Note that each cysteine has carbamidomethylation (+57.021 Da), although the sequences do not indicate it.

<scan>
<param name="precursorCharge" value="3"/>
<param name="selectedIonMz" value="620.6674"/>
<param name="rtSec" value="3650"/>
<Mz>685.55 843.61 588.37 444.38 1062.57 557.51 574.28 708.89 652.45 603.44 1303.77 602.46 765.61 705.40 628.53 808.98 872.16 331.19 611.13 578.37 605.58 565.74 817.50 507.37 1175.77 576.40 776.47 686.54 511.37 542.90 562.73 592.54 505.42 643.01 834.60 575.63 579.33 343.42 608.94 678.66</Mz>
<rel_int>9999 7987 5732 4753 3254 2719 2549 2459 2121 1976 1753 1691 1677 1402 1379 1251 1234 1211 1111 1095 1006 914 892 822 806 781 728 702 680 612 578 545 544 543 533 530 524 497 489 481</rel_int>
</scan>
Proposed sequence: LLDYAEAGDNIGALLRGV
Est. probability: 0.99
Modified residues: none
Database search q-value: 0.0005
From protein: Elongation factor Tu (tuf, P33166)
Protein's organism: Bacillus subtilis
Termini: one end was not made by the enzyme
Peaks accounted for:
y3	331.19
y4	444.38
y5	557.51
y6	628.53
y7	685.55
y7++	343.42
y11++	542.90
y12++	578.37
y13++	643.01
y14++	678.66
y16++	817.50
b5	576.40
b6	705.40
b7	776.47
b10	1062.57
b11	1175.77
b11++	588.37
b13	1303.77
b13++	652.45
b14++	708.89
b15++	765.61
b16++	843.61
b17++	872.16
b16-H2O++	834.60
y7 isotope	686.54

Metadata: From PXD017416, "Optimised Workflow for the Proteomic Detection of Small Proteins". Taxonomy: Bacillus subtilis subsp. subtilis str. 168. Proteolysis: trypsin. The fragments were produced by CID. Fragments were measured at unit resolution, so match them within 0.5 m/z.